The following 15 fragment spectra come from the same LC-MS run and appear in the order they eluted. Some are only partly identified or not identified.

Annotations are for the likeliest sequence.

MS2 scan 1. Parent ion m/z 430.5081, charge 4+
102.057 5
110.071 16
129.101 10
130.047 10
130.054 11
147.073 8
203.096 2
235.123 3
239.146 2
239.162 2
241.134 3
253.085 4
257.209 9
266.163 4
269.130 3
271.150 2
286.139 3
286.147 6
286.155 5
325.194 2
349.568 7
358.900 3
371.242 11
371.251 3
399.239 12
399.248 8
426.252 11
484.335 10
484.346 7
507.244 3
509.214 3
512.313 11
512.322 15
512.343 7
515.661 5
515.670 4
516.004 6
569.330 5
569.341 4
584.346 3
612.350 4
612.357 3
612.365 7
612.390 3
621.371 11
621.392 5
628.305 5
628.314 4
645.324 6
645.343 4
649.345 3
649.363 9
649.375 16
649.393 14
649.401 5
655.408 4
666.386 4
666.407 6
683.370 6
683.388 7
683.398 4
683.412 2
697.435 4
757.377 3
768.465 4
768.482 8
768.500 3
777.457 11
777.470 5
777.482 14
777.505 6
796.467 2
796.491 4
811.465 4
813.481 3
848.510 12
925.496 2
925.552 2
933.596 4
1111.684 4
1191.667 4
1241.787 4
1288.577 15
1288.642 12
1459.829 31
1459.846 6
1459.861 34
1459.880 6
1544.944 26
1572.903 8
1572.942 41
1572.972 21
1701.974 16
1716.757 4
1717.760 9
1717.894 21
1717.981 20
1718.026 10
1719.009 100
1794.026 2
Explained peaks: 147.073 is y1; 645.324 is y5; 286.147 is b2; 399.239 is b3; 512.322 is b4; 649.375 is b5; 325.194 is b5++; 777.470 is b6; 848.510 is b7; 358.900 is b9+++; 1459.846 is b12; 1572.942 is b13; 130.047 is y1-NH3; 628.305 is y5-NH3; 925.496 is y8-NH3; 1544.944 is y13-H2O; 269.130 is b2-NH3; 371.242 is a3; 426.252 is precursor-NH3++++; 1719.009 is precursor; 102.057 is E immonium; 110.071 is H immonium
Call: REIIHKALIDRNIQ
Assignment confidence: fairly high, 95%

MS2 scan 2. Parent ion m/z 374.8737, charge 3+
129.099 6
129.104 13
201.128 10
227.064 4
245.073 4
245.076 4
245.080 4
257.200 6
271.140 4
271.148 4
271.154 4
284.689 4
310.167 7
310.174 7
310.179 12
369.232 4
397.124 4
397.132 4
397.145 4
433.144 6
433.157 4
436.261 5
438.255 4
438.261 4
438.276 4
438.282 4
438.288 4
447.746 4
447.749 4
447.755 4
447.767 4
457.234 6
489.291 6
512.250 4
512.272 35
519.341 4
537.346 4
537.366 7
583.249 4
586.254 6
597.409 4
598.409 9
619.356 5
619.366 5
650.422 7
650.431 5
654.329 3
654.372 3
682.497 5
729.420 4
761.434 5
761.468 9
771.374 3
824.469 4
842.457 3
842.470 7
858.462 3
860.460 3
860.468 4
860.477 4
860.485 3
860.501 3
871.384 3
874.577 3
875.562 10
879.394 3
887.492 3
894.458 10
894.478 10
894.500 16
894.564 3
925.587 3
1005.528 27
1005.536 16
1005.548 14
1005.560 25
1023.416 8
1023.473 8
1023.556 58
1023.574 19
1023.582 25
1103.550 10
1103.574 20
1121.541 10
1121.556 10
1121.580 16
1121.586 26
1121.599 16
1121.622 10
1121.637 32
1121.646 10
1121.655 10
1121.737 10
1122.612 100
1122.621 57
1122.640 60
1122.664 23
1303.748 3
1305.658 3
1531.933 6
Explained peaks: 310.174 is y2; 438.276 is y3; 537.346 is y4; 650.422 is y5; 894.500 is y7; 447.749 is y7++; 1023.556 is y8; 512.272 is y8++; 586.254 is b5; 761.468 is y6-H2O; 1005.528 is y8-H2O; 201.128 is a2; 1122.612 is precursor
Call: VEDELVKKY
Assignment confidence: fairly high, 90%

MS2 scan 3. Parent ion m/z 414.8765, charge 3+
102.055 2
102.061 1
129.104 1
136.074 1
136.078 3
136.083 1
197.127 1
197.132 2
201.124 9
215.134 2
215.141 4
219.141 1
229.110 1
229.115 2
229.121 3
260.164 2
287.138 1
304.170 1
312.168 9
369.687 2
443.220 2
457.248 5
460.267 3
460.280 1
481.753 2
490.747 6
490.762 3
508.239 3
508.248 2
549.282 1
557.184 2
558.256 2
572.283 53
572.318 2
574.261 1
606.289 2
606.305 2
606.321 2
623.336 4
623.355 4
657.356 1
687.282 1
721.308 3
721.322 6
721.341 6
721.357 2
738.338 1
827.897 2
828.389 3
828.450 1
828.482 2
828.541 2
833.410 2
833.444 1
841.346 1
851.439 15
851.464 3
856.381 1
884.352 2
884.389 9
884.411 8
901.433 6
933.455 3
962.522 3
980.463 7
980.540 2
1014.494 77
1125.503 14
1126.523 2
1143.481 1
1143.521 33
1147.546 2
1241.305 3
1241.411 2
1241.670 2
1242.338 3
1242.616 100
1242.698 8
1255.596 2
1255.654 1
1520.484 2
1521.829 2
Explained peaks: 623.336 is y4; 312.168 is y4++; 738.338 is y5; 369.687 is y5++; 901.433 is y6; 1014.494 is y7; 1143.521 is y8; 572.283 is y8++; 229.121 is b2; 606.305 is y4-NH3; 721.322 is y5-NH3; 884.389 is y6-NH3; 1125.503 is y8-H2O; 1126.523 is y8-NH3; 201.124 is a2; 1242.616 is precursor; 102.055 is E immonium; 136.074 is Y immonium
Call: VEIYDRREY
Assignment confidence: fairly high, 90%

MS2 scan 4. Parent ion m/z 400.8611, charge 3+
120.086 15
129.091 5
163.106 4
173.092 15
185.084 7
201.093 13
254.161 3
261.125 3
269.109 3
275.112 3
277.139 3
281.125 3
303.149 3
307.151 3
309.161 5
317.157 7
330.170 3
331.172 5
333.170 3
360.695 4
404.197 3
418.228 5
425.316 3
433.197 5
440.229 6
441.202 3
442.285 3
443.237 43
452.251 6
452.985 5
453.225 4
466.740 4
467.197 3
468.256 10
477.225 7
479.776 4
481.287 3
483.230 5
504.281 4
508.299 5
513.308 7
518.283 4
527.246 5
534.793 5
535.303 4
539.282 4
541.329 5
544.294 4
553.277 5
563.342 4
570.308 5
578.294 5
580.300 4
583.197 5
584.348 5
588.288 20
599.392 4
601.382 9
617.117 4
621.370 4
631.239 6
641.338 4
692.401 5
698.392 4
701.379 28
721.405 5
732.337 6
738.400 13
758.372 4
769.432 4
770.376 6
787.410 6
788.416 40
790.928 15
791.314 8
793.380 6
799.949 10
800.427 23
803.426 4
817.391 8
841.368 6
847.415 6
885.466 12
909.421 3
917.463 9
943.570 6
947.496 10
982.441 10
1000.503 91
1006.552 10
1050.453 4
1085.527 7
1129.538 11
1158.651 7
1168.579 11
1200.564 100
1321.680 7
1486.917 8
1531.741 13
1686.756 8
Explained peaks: 303.149 is y2; 588.288 is y4; 701.379 is y5; 788.416 is y6; 885.466 is y7; 443.237 is y7++; 1000.503 is y8; 1129.538 is y9; 201.093 is b2; 441.202 is b8-NH3++; 173.092 is a2; 1200.564 is precursor; 330.170 is int. SLE
Call: AEDPSLERHF
Assignment confidence: high, 98%

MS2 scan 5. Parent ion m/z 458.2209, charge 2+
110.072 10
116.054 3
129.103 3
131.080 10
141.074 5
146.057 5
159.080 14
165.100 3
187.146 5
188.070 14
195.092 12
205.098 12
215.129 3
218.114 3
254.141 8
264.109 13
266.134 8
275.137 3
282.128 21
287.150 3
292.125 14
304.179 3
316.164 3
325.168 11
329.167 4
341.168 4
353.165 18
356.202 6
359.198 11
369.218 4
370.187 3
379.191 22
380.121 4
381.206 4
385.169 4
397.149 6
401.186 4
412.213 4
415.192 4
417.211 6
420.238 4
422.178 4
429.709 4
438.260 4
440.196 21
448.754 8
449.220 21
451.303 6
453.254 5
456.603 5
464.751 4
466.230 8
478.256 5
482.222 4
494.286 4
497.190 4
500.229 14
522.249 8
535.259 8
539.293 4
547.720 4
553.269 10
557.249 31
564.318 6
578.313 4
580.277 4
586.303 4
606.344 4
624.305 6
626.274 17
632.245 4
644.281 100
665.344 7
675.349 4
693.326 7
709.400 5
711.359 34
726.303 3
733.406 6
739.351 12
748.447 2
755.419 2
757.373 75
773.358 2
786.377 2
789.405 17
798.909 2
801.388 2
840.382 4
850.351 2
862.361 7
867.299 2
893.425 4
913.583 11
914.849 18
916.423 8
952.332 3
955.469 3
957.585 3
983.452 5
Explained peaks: 205.098 is y1; 292.125 is y2; 500.229 is y4; 557.249 is y5; 644.281 is y6; 757.373 is y7; 379.191 is y7++; 429.709 is y8++; 159.080 is b2; 359.198 is b4; 553.269 is b6; 624.305 is b7; 711.359 is b8; 482.222 is y4-H2O; 626.274 is y6-H2O; 739.351 is y7-H2O; 370.187 is y7-H2O++; 840.382 is y8-H2O; 254.141 is b3-H2O; 535.259 is b6-H2O; 693.326 is b8-H2O; 131.080 is a2; 449.220 is precursor-H2O++; 195.092 is int. GH; 110.072 is H immonium
Call: GTLSGHASW
Assignment confidence: high, 99%

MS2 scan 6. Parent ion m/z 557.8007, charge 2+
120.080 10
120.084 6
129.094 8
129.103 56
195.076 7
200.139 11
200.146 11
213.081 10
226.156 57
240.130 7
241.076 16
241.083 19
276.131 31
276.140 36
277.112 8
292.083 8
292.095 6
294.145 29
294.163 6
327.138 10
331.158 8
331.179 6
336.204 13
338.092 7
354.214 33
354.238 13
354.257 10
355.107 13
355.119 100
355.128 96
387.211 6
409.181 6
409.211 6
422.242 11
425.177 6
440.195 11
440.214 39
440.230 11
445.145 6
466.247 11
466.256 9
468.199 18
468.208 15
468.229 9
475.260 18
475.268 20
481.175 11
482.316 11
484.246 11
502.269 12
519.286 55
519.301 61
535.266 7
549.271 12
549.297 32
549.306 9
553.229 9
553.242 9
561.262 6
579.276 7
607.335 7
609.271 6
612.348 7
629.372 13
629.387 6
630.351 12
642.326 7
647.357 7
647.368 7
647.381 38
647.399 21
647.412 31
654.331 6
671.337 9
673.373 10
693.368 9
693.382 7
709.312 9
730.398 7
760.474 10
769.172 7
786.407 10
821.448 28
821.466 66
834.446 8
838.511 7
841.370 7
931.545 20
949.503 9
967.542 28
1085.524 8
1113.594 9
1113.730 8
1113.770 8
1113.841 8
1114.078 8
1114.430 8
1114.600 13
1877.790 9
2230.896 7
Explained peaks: 294.145 is y2; 422.242 is y3; 519.286 is y4; 647.381 is y5; 760.474 is y6; 502.269 is y8++; 241.083 is b2; 355.128 is b3; 468.208 is b4; 693.368 is b6; 821.448 is b7; 949.503 is b8; 475.260 is b8++; 276.131 is y2-H2O; 277.112 is y2-NH3; 630.351 is y5-NH3; 338.092 is b3-NH3; 579.276 is b5-NH3; 466.256 is b8-H2O++; 213.081 is a2; 327.138 is a3; 440.214 is a4; 549.297 is precursor-NH3++; 1114.600 is precursor; 354.214 is int. PKQ; 482.316 is int. KPKQ; 120.080 is F immonium
Call: (pyro)-QENLKPKQF
Assignment confidence: high, 99%

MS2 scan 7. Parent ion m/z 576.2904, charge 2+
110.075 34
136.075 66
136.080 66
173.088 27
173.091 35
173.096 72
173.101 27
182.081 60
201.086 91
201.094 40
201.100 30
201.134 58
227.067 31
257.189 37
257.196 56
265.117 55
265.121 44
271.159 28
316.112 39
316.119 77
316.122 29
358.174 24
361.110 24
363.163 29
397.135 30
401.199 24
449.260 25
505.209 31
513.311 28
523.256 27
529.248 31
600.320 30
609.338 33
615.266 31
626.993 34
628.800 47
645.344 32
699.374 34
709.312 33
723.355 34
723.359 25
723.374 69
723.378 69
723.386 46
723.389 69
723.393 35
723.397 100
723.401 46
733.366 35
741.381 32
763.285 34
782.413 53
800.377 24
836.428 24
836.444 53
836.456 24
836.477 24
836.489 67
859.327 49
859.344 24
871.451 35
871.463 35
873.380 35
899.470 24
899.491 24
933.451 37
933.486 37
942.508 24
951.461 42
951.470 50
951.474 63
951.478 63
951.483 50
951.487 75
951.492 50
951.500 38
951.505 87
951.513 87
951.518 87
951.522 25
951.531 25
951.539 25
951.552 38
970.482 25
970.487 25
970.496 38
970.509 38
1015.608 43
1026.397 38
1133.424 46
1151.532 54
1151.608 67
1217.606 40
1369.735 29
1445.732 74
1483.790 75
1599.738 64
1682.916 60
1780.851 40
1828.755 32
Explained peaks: 182.081 is y1; 609.338 is y5; 723.378 is y6; 836.456 is y7; 951.487 is y8; 201.086 is b2; 316.112 is b3; 800.377 is b7; 899.470 is b8; 970.496 is b9; 933.486 is y8-H2O; 173.091 is a2; 871.463 is a8; 942.508 is a9; 136.075 is Y immonium
Call: AEDLNTRVAY
Assignment confidence: fairly high, 90%

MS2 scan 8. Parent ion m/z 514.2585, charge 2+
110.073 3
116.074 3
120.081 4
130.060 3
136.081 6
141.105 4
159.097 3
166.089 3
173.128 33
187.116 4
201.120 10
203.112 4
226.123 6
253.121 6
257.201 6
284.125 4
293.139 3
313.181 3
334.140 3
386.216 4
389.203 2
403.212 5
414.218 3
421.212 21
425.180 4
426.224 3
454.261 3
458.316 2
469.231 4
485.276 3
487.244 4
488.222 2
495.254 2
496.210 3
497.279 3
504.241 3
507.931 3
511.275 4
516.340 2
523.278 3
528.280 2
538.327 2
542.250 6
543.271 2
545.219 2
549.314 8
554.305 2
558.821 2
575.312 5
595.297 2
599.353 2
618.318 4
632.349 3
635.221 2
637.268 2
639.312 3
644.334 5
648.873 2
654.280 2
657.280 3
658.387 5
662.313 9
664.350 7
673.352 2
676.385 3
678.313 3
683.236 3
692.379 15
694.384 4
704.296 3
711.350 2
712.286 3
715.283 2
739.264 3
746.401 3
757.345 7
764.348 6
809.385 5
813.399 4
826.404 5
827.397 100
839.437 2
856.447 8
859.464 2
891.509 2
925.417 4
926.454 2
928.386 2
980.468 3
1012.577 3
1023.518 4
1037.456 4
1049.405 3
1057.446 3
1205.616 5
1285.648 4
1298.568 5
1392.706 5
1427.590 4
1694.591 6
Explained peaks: 166.089 is y1; 253.121 is y2; 421.212 is y4; 549.314 is y5; 664.350 is y6; 827.397 is y7; 414.218 is y7++; 926.454 is y8; 201.120 is b2; 403.212 is y4-H2O; 809.385 is y7-H2O; 173.128 is a2; 120.081 is F immonium
Call: TVYDKPASF
Assignment confidence: fairly high, 95%

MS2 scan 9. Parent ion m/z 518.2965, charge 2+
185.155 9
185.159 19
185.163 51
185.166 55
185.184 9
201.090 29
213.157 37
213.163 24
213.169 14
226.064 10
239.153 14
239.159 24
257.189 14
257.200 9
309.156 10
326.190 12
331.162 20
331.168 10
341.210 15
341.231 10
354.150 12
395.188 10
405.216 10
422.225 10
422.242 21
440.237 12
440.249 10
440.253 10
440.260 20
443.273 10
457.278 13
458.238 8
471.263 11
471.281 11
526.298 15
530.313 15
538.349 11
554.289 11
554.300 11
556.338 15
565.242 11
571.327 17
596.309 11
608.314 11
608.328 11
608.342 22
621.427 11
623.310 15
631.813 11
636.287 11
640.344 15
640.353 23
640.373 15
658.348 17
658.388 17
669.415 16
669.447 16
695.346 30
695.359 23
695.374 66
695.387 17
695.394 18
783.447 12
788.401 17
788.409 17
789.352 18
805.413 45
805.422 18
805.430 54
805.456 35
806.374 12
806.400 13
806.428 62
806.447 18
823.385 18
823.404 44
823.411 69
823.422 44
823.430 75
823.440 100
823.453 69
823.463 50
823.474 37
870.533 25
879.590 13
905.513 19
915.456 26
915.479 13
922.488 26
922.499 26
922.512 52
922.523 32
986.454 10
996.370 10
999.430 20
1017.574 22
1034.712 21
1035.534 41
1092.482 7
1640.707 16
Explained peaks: 608.342 is y5; 695.374 is y6; 823.430 is y7; 922.499 is y8; 213.157 is b2; 341.210 is b3; 556.338 is b5; 669.415 is b6; 783.447 is b7; 870.533 is b8; 805.422 is y7-H2O; 806.400 is y7-NH3; 538.349 is b5-H2O; 185.166 is a2
Call: IVQSKINSF
Assignment confidence: high, 99%

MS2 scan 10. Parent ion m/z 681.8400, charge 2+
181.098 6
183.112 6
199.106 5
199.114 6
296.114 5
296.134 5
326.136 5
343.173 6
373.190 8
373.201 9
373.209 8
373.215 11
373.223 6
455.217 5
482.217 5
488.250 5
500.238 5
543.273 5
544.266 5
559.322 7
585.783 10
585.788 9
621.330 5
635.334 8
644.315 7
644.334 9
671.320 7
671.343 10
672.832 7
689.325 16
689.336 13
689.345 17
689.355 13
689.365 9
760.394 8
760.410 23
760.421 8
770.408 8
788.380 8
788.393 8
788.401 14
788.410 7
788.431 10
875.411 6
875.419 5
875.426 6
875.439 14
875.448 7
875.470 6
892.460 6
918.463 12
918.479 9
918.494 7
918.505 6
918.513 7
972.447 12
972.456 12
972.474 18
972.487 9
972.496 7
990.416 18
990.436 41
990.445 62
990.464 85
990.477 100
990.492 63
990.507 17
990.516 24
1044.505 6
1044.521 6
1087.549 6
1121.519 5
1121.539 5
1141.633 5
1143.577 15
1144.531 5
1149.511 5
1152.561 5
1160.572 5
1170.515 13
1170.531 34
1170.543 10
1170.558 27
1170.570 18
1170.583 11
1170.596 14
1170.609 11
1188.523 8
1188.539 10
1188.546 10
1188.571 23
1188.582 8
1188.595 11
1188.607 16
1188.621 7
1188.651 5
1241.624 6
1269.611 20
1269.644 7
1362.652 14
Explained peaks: 373.209 is y4; 343.173 is b3; 689.336 is b6; 788.401 is b7; 875.439 is b8; 990.464 is b9; 544.266 is b10++; 1188.571 is b11; 644.315 is b12++; 543.273 is b5-H2O; 671.320 is b6-H2O; 770.408 is b7-H2O; 972.456 is b9-H2O; 1170.558 is b11-H2O; 585.783 is b11-H2O++; 1269.611 is b12-H2O; 760.410 is a7; 1160.572 is a11; 672.832 is precursor-H2O++; 1362.652 is precursor
Call: EGRFAQVSDPTVG
Assignment confidence: high, 99%

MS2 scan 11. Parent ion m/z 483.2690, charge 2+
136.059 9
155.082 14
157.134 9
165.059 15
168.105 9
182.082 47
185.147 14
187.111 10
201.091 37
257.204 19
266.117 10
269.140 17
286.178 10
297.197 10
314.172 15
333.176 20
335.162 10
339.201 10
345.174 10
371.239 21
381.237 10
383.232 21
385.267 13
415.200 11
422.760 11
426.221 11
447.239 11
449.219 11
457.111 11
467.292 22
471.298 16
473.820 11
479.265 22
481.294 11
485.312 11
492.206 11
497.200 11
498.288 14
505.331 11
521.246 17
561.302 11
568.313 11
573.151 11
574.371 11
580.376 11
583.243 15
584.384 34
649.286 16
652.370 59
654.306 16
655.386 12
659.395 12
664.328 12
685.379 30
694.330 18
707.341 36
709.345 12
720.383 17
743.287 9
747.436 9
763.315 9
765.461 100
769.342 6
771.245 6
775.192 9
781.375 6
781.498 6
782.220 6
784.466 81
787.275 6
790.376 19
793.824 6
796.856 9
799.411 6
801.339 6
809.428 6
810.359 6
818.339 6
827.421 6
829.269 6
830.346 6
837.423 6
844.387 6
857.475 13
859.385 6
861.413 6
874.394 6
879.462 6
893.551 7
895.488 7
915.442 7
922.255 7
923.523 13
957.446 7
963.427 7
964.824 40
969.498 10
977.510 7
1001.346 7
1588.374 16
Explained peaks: 182.082 is y1; 652.370 is y6; 765.461 is y7; 383.232 is y7++; 201.091 is b2; 314.172 is b3; 685.379 is b7; 784.466 is b8; 747.436 is y7-H2O; 481.294 is b5-H2O; 568.313 is b6-H2O; 286.178 is a3
Call: AELGKSVVY
Assignment confidence: medium, 65%

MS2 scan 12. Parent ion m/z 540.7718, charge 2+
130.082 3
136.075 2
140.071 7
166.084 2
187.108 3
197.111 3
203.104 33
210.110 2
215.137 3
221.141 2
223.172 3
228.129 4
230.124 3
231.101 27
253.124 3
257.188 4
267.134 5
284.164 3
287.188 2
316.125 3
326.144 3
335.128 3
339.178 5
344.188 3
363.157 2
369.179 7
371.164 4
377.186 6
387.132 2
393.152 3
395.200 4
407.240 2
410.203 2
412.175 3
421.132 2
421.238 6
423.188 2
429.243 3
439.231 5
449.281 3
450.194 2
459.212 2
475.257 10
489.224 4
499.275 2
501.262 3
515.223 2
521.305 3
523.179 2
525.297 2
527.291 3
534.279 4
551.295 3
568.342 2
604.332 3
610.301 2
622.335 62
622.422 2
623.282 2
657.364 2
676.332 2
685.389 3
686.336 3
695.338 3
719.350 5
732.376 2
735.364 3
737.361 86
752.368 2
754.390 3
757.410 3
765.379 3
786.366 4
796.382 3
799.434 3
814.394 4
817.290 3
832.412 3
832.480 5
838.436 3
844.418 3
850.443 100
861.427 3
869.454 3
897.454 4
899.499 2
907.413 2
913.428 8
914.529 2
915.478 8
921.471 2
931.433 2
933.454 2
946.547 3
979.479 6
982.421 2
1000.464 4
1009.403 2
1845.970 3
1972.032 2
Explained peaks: 166.084 is y1; 267.134 is y2; 395.200 is y4; 551.295 is y5; 622.335 is y6; 737.361 is y7; 369.179 is y7++; 850.443 is y8; 979.479 is y9; 231.101 is b2; 344.188 is b3; 459.212 is b4; 686.336 is b6; 757.410 is b7; 814.394 is b8; 915.478 is b9; 377.186 is y4-H2O; 534.279 is y5-NH3; 604.332 is y6-H2O; 719.350 is y7-H2O; 832.412 is y8-H2O; 796.382 is b8-H2O; 897.454 is b9-H2O; 203.104 is a2
Call: TEIDARAGTF
Assignment confidence: high, 99%

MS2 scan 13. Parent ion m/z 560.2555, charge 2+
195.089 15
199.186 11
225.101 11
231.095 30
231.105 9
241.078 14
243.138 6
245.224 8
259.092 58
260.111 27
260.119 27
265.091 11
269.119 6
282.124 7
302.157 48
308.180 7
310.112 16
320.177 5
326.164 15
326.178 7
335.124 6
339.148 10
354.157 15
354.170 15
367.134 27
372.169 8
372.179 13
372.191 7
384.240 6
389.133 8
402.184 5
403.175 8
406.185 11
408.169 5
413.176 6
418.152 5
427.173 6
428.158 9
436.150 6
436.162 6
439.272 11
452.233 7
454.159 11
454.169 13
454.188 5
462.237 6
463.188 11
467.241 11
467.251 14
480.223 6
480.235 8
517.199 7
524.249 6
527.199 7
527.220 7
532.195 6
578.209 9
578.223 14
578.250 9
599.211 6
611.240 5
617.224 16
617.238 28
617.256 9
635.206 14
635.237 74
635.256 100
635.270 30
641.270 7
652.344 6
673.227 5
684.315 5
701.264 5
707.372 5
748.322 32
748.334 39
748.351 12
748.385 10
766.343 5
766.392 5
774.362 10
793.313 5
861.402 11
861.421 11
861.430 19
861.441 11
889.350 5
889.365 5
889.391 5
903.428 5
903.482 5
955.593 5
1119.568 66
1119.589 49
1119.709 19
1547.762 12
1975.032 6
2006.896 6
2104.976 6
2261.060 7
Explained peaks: 269.119 is y2; 406.185 is y3; 463.188 is y4; 578.223 is y5; 635.237 is y6; 748.322 is y7; 861.402 is y8; 259.092 is b2; 372.179 is b3; 617.238 is y6-H2O; 241.078 is b2-H2O; 354.170 is b3-H2O; 467.251 is b4-H2O; 231.095 is a2; 282.124 is int. GHS; 310.112 is int. DGH; 367.134 is int. GDGH
Call: EELLGDGHSY
Assignment confidence: high, 99%

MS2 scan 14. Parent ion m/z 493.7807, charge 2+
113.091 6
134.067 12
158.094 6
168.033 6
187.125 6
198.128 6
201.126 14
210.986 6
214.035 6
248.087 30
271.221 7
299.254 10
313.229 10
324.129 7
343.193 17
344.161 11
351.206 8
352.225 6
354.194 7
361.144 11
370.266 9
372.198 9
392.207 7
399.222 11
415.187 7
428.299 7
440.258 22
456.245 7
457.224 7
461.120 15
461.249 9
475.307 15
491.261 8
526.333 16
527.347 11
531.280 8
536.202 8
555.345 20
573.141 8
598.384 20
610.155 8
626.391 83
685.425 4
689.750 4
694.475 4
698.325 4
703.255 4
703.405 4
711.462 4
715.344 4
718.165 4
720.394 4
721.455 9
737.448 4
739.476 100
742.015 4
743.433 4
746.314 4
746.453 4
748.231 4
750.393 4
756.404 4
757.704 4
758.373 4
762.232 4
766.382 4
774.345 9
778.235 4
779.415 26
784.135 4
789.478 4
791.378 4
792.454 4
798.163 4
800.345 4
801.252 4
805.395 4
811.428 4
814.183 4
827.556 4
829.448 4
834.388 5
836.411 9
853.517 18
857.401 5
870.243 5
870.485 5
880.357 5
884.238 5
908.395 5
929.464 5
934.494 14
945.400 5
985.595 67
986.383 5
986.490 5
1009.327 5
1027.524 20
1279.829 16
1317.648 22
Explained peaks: 248.087 is y2; 531.280 is y5; 343.193 is b3; 555.345 is b5; 626.391 is b6; 739.476 is b7; 853.517 is b8; 415.187 is y4-NH3; 721.455 is b7-H2O; 399.222 is int. DIVA
Call: KVDIVAIND
Assignment confidence: fairly high, 85%

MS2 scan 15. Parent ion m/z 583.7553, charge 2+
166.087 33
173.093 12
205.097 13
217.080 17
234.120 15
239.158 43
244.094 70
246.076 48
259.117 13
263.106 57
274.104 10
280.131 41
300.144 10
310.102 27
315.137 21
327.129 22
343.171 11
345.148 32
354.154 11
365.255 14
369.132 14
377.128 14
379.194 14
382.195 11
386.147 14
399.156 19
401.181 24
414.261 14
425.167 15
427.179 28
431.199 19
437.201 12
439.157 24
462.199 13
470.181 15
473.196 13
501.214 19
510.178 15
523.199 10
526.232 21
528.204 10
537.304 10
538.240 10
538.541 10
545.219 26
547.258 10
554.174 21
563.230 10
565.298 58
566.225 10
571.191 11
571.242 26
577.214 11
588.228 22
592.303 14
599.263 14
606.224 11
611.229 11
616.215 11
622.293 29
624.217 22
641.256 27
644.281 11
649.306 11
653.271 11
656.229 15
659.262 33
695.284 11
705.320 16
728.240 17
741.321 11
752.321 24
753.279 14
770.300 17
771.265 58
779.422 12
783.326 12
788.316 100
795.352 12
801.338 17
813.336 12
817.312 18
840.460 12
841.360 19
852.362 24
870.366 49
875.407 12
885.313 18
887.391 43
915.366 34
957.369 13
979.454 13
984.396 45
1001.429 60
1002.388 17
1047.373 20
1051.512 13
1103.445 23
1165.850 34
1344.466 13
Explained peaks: 166.087 is y1; 280.131 is y2; 379.194 is y3; 622.293 is y5; 852.362 is y7; 315.137 is b3; 545.219 is b5; 659.262 is b6; 788.316 is b7; 887.391 is b8; 1001.429 is b9; 263.106 is y2-NH3; 705.320 is y6-H2O; 528.204 is b5-NH3; 641.256 is b6-H2O; 770.300 is b7-H2O; 771.265 is b7-NH3; 870.366 is b8-NH3; 984.396 is b9-NH3; 173.093 is a2; 327.129 is int. NET-H2O; 345.148 is int. NET
Call: AENETNEVNF
Assignment confidence: fairly high, 90%

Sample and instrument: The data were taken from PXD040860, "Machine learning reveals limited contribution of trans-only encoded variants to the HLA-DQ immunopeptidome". Sampled organism(s): Homo sapiens. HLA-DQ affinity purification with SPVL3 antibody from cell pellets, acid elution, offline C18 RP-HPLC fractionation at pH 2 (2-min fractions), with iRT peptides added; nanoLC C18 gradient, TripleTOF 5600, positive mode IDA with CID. Sample details: run type: fraction series; strain: IHW09063; material: HLA-homozygous B lymphoblastoid cells; medium: RPMI with 15% fetal bovine serum and sodium pyruvate; extract: HLA-DQ-bound peptides (SPVL3 antibody affinity eluate); fraction: RP-HPLC fraction 18. Proteolytic digestion was not part of the sample preparation. Measurements were performed with TripleTOF 5600 as the instrument.